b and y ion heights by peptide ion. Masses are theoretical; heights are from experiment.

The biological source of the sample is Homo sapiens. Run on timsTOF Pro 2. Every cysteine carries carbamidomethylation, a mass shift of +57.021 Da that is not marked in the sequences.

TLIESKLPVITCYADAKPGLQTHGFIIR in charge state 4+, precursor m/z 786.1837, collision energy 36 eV
719.420;100(y13++) 1024.523;88(y18++) 328.223;86(b3) 457.266;84(b4)
1179.125;77(y21++) 547.845;75(b10++) 619.854;69(y11++) 544.298;63(b5)
215.139;59(b2) 971.542;59(y8) 973.999;58(y17++) 605.377;57(y5)
371.722;54(y6++) 542.817;54(y9++) 548.355;54(y4) 598.368;47(b11++)
672.393;47(b6) 882.529;43(b8) 785.477;42(b7) 812.452;42(y15++)
981.598;41(b9) 952.514;40(b17++) 441.768;35(b8++) 683.901;35(y12++)
422.245;33(y7++) 1094.682;30(b10) 776.933;27(y14++) 893.984;27(y16++)
1437.833;27(y13) 571.327;26(y10++) 1150.122;26(b21++) 1238.700;26(y11)
1081.065;15(y19++) 742.436;12(y6) 843.484;12(y7) 1407.752;12(y25++)

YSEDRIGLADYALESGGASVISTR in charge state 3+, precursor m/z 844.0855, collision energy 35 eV
662.383;100(y6) 934.495;99(y10) 847.463;86(y9) 1063.538;79(y11)
363.199;73(y3) 790.442;71(y8) 798.897;63(y16++) 1354.627;63(b12)
476.283;61(y4) 978.453;60(b19++) 677.817;59(b12++) 842.397;52(b15++)
734.359;45(b13++) 560.767;39(b10++) 883.950;38(y18++) 934.937;37(b18++)
733.420;36(y7) 1005.500;36(b9) 798.881;35(b14++) 467.751;35(y10++)
1596.754;33(b14) 764.357;32(b6) 588.815;31(y12++) 642.299;31(b11++)
575.351;30(y5) 411.193;29(b7++) 1176.622;29(y12) 899.418;28(b17++)
532.273;26(y11++) 934.463;25(b8) 1120.527;24(b10) 940.492;23(y19++)
651.273;18(b5) 276.167;17(y2) 380.145;17(b3) 763.378;17(y15++)
1283.590;16(b11) 870.907;15(b16++) 1467.711;14(b13) 821.379;9(b7)
624.333;8(y13++) 1027.987;7(b20++) 1247.659;7(y13)

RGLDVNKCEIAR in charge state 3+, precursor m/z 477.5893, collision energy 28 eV
442.241;100(b4) 648.313;58(y5) 488.283;46(y4) 541.309;29(b5)
655.352;24(b6) 359.240;15(y3) 783.447;13(b7) 327.214;10(b3)
472.243;9(b8++) 776.408;8(y6) 388.708;8(y6++) 324.660;7(y5++)
536.764;7(b9++) 495.263;6(y8++) 445.729;6(y7++) 246.156;5(y2)
890.451;4(y7) 637.830;3(y11++) 989.520;2(y8) 593.306;2(b10++)
1072.520;2(b9) 628.824;1(b11++)

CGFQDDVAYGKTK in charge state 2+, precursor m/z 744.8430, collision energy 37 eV
218.059;100(b2) 596.340;100(y5) 365.128;92(b3) 433.277;77(y4)
881.473;68(y8) 248.160;58(y2) 667.377;52(y6) 1124.558;52(y10)
493.186;50(b4) 996.500;45(y9) 723.240;42(b6) 608.213;40(b5)
766.446;38(y7) 1271.627;25(y11) 822.309;20(b7) 376.255;18(y3)
1241.526;17(b11)

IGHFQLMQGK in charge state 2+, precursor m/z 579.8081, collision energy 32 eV
955.482;100(b8) 827.423;98(b7) 583.299;90(b5) 308.172;89(b3)
851.444;85(y7) 704.376;84(y6) 1012.503;71(b9) 463.233;58(y4)
988.503;58(y8) 696.383;40(b6) 455.240;37(b4) 332.193;18(y3)
576.317;18(y5) 1045.525;18(y9)

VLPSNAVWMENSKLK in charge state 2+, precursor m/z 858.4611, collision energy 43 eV
718.409;100(y6) 849.450;98(y7) 1205.635;80(y10) 475.324;70(y4)
1035.529;67(y8) 582.325;65(b6) 1134.598;55(y9) 1127.555;42(b10)
681.393;40(b7) 260.197;38(y2) 867.472;38(b8) 1406.710;37(y12)
589.367;18(y5) 1319.678;18(y11) 1503.762;17(y13)